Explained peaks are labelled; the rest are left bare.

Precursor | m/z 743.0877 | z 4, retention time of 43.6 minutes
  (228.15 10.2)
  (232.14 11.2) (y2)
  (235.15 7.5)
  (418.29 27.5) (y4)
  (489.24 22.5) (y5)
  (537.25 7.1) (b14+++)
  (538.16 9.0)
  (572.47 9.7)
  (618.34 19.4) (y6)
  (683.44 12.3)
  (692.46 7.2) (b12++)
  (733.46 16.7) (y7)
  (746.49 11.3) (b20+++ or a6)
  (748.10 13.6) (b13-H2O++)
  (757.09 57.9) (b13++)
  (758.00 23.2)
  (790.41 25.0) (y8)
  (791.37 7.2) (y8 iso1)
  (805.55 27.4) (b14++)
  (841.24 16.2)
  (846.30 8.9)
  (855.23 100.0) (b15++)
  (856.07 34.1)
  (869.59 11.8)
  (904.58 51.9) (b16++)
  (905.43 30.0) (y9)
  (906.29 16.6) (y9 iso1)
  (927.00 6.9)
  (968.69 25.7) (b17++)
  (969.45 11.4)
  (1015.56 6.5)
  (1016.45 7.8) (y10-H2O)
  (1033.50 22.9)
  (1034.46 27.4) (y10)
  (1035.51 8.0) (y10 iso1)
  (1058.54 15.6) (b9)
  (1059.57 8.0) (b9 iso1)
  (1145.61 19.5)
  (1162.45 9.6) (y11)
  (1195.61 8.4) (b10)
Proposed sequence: FPDREENAVHSTEPVVQEN[Deamidated]GDEAGEGR, confident
Elemental formula: C122H185N37O50
Calculated mass: 2968.3071 Da
Error: +4.9 ppm
Intensity explained: 73%
Bonds covered: 15 of 26
Source protein: Vigilin (HDLBP, Q00341)
Residues: 909-935
Measured neutral mass: 2968.322 Da
Residues the ladder does not order: F1-V9, S11-T12, G24-E25, G26-R27

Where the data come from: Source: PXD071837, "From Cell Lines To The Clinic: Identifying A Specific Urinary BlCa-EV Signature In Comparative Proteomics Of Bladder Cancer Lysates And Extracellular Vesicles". Source organism: Homo sapiens. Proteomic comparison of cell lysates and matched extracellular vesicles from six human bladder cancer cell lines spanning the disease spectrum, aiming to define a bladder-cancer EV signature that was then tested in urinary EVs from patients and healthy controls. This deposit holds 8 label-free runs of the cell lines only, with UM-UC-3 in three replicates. Protein cleavage by trypsin. The instrument was Orbitrap Eclipse, and the fragmentation method was HCD. Expect fragment mass errors of up to 0.5 m/z.